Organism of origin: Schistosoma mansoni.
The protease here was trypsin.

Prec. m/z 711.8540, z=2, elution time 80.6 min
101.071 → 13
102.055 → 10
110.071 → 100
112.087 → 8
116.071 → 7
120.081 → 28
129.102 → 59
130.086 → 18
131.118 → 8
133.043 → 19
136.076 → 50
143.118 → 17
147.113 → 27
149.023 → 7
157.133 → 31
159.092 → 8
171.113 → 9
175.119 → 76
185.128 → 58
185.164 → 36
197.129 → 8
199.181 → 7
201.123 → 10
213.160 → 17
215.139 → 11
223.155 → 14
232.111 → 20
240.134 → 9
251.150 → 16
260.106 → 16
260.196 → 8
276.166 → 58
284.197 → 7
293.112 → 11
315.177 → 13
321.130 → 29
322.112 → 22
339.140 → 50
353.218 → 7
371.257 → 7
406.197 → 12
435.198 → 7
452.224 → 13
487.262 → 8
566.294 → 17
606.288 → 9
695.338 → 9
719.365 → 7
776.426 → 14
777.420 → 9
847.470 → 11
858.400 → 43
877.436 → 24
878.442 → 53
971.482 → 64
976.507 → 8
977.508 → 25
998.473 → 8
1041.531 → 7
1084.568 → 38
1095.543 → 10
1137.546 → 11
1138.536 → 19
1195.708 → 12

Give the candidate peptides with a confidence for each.
SNHLIYEIYDR
Probability correct: 0.99
Alternatives: none in contention

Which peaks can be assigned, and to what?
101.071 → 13 ?
102.055 → 10 immonium E
110.071 → 100 immonium H
112.087 → 8 immonium R-NH3
116.071 → 7 ?
120.081 → 28 ?
129.102 → 59 ?
130.086 → 18 ?
131.118 → 8 ?
133.043 → 19 ?
136.076 → 50 immonium Y
143.118 → 17 ?
147.113 → 27 ?
149.023 → 7 ?
157.133 → 31 ?
159.092 → 8 ?
171.113 → 9 ?
175.119 → 76 y1
185.128 → 58 ?
185.164 → 36 ?
197.129 → 8 ?
199.181 → 7 ?
201.123 → 10 ?
213.160 → 17 ?
215.139 → 11 ?
223.155 → 14 ?
232.111 → 20 ?
240.134 → 9 ?
251.150 → 16 ?
260.106 → 16 ?
260.196 → 8 ?
276.166 → 58 ?
284.197 → 7 ?
293.112 → 11 ?
315.177 → 13 ?
321.130 → 29 b3-H2O
322.112 → 22 b3-NH3
339.140 → 50 b3
353.218 → 7 ?
371.257 → 7 ?
406.197 → 12 IYE internal
435.198 → 7 b4-NH3
452.224 → 13 b4
487.262 → 8 ?
566.294 → 17 y4
606.288 → 9 ?
695.338 → 9 y5
719.365 → 7 ?
776.426 → 14 ?
777.420 → 9 ?
847.470 → 11 ?
858.400 → 43 y6
877.436 → 24 ?
878.442 → 53 ?
971.482 → 64 y7
976.507 → 8 ?
977.508 → 25 ?
998.473 → 8 ?
1041.531 → 7 ?
1084.568 → 38 y8
1095.543 → 10 ?
1137.546 → 11 ?
1138.536 → 19 ?
1195.708 → 12 ?

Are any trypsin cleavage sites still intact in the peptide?
There are none.

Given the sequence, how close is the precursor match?
Theoretical m/z 711.8542; mass error -0.3 ppm.

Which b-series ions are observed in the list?
b3 and b4.

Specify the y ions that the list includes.
y1, y4, y5, y6, y7 and y8.